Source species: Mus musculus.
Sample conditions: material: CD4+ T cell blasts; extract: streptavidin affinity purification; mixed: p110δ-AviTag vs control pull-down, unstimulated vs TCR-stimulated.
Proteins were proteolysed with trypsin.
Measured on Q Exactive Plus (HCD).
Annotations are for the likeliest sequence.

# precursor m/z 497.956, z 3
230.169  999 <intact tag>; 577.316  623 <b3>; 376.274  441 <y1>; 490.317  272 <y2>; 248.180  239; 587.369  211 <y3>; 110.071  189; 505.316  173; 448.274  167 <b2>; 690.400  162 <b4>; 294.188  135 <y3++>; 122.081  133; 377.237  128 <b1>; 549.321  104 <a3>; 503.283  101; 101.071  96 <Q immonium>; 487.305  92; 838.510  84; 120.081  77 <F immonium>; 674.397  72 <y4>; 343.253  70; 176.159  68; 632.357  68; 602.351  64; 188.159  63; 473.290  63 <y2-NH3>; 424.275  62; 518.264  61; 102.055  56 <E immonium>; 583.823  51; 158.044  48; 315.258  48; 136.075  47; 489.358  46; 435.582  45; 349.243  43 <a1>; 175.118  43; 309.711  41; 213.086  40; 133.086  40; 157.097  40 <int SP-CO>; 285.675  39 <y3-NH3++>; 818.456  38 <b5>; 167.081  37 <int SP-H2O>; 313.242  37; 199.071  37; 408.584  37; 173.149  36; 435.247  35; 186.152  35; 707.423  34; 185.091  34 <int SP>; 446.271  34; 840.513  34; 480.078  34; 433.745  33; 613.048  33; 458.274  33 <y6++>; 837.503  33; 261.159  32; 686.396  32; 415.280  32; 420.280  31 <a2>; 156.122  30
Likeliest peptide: (tmt)-FAELQSPNK(tmt)
Reliability: 99%
Calculated monoisotopic mass: 1490.8499 Da | Intensity explained: 61% | Cleavages seen: 8 of 8 | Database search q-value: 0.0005 | Observed mass: 1490.846 Da | Residues the ladder does not order: none